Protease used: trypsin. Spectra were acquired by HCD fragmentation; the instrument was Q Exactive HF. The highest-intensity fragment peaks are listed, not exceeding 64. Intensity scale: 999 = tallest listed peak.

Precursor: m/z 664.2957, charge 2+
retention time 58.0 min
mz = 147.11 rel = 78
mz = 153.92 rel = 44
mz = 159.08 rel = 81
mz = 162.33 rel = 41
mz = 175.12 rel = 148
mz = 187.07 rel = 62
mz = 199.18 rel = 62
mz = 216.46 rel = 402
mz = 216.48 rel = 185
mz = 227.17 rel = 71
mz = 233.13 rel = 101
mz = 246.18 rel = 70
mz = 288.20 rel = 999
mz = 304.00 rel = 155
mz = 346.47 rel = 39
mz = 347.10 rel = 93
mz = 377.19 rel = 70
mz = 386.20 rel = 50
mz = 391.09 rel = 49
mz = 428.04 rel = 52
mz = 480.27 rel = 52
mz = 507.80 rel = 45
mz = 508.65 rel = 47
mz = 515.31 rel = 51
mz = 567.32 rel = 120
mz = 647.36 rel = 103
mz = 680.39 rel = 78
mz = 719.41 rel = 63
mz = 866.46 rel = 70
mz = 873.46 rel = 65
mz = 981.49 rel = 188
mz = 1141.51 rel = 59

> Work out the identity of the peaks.
147.11 is y1, 246.18 is y2, 567.32 is y5, 680.39 is y6, 866.46 is y8, 981.49 is y9, 1141.51 is y10, 187.07 is b2, 347.10 is b3, 159.08 is a2, 391.09 is internal C(cam)DD

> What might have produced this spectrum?
DAC(cam)DDALSAYVK (prob. 0.99)

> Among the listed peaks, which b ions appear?
b2 and b3.